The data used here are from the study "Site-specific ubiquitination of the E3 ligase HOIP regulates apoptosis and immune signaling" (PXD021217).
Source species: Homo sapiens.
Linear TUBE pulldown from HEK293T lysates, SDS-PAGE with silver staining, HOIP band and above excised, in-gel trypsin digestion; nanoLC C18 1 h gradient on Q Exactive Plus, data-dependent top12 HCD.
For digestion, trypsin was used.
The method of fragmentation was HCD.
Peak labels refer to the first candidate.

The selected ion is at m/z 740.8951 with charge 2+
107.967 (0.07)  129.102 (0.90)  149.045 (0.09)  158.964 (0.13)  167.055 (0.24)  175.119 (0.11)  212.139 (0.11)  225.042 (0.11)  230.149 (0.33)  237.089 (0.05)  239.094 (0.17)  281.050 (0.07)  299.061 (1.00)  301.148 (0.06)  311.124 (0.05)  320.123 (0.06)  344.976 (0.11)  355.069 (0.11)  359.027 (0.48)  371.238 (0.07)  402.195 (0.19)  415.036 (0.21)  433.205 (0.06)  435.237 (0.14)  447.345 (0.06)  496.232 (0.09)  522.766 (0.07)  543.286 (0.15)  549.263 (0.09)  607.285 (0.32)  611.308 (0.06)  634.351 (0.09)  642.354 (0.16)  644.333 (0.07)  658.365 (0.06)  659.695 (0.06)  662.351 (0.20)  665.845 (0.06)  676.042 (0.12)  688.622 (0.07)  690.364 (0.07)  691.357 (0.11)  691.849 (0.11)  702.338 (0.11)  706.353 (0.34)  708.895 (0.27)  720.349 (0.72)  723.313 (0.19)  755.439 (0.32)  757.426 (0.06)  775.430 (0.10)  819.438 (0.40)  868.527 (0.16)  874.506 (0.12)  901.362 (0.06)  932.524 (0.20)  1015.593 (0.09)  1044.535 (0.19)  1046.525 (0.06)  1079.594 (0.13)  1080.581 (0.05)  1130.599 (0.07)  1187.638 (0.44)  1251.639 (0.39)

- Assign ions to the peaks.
  1187.638: y11-CH4SO
819.438: y7
1251.639: y11
706.353: y6
230.149: b2
607.285: y5
755.439: y7-CH4SO
708.895: parent-CH4SO^2+
662.351: b6
932.524: y8
402.195: b4
868.527: y8-CH4SO
642.354: y6-CH4SO
543.286: y5-CH4SO
435.237: y3
1079.594: y9
874.506: b8
212.139: b2-H2O
175.119: y1
775.430: b7
634.351: a6
1015.593: y9-CH4SO
549.263: b5
371.238: y3-CH4SO
644.333: b6-H2O
690.364: y12^2+
301.148: internal KGD
757.426: b7-H2O
433.205: internal GDFI
320.123: internal GDF

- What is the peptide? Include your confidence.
  TKGDFILVGDLM[+15.9949]R [secure, 99%]

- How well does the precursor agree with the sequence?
  By calculation the m/z is 740.8951, which means an error of +0.1 ppm.